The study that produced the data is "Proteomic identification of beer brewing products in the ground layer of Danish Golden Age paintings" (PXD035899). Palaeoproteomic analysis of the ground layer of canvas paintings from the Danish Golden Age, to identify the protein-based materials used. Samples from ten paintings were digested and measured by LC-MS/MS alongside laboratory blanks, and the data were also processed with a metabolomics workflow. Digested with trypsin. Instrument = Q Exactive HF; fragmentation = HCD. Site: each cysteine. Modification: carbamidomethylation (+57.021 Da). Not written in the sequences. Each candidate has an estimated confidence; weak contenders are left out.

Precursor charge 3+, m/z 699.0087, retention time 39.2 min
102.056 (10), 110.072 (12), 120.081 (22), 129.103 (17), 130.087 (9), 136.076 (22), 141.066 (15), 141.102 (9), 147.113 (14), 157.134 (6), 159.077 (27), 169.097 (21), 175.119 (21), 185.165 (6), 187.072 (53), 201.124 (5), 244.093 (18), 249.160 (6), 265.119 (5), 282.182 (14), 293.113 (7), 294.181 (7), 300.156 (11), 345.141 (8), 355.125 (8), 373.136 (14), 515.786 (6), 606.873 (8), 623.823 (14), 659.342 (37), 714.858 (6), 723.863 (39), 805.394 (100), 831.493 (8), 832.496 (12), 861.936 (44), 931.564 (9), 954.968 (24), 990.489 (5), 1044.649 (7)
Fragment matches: 102.056 E immonium, 136.076 Y immonium, 159.077 a2, 175.119 y1, 187.072 b2, 201.124 int LS, 244.093 b3, 265.119 int YE-CO, 293.113 int YE, 300.156 int GEI, 345.141 a4, 355.125 b4-H2O, 373.136 b4, 515.786 y8^2, 623.823 y10^2, 659.342 y11^2, 714.858 y12-H2O^2, 723.863 y12^2, 805.394 y13^2, 861.936 y14^2, 954.968 y16^2
Proposed peptides: {"GEGEIYEASEEQIRELSR": 0.99}
Molecular formula: C87H139N25O35 | Theoretical neutral mass: 2093.9865 Da | Matched intensity: 70% | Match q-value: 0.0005 | From protein: Cupin type-1 domain-containing protein (CFC21_068117, A0A9R1KPG0)